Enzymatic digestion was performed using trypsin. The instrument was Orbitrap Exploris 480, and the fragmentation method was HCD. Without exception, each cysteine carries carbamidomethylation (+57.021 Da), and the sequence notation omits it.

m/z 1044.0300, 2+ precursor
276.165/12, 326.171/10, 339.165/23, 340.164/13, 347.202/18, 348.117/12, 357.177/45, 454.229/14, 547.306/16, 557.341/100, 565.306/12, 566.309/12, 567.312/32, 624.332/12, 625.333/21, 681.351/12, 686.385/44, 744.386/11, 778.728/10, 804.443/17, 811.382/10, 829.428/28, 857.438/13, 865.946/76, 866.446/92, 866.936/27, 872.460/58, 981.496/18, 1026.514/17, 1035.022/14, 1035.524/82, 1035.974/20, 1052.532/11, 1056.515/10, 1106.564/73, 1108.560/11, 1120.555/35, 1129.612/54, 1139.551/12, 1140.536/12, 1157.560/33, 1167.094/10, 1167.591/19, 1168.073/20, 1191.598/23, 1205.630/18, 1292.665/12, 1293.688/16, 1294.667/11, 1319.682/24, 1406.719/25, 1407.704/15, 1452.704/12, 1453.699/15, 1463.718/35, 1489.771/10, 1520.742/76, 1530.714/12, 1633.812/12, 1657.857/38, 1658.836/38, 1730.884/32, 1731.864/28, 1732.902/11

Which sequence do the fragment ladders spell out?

The precursor appears at m/z 1044.0300 with charge 2+; its neutral mass is 2086.045 Da.

With water plus a proton (19.018) as the starting point, the y ladder from the C-terminus reads:
y2 276.165: +257.147 = tentatively E + K, or R + T, order unknown
y3 347.202: +71.037 = A
y5 557.341: +210.139 = tentatively L/I + P, order unknown
y6 686.385: +129.044 = E
y7 872.460: +186.075 = W
y8 1035.524: +163.064 = Y
y9 1106.564: +71.040 = A
y10 1205.630: +99.066 = V
y11 1319.682: +114.052 = N
y12 1406.719: +87.037 = S
y 1520.742: +114.023 = tentatively N, or G + G
y 1633.812: +113.070 = L/I
y 1730.884: +97.072 = P
From the final y ion to the whole peptide (MH+): 356.17 = a gap, not read here

Series: b; read from: N-terminus; start: a proton (1.007):
b 357.177: +356.170 = a gap, not read here
b 454.229: +97.052 = P
b 567.312: +113.083 = L/I
b 624.332: +57.020 = G
b 681.351: +57.019 = G
b 981.496: +300.145 = a gap, not read here
b 1052.532: +71.036 = A
b 1530.714: +478.182 = a gap, not read here

From these steps alone: [356.170]PLGGSNVAYWE[210.139]A[257.147]. I and L are not distinguished.

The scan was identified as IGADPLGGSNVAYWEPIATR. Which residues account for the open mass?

IGAD accounts for the 356.170 gap (calc. 356.170).
PI accounts for the 210.139 gap (calc. 210.137).
TR accounts for the 257.147 gap (calc. 257.149).
The peptide's calculated mass is 2086.048 Da.

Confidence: 99%
Marked peaks: y2+ 276.165; internal-DPL 326.171; b4-H2O+ 339.165; y3+ 347.202; b4+ 357.177; b5+ 454.229; y5+ 557.341; b6+ 567.312; b7+ 624.332; b8+ 681.351; y6+ 686.385; y16-NH3++ 857.438; y16++ 865.946; y16++ isotope 866.446; y7+ 872.460; b11+ 981.496; parent-H2O++ 1035.022; y8+ 1035.524; b12+ 1052.532; y9+ 1106.564; y10+ 1205.630; y11+ 1319.682; y12+ 1406.719; y13+ 1463.718; y14+ 1520.742; b15+ 1530.714; y15+ 1633.812; y16+ 1730.884
Apparently also in the isolation window: NPQPINYDLTPSATYCYPEVASVGLTEK, 3+, precursor 1043.16. Ions: y5+ 547.306; y8+ 804.443; y11+ 1129.612; y12+ 1292.665; y13+ 1452.704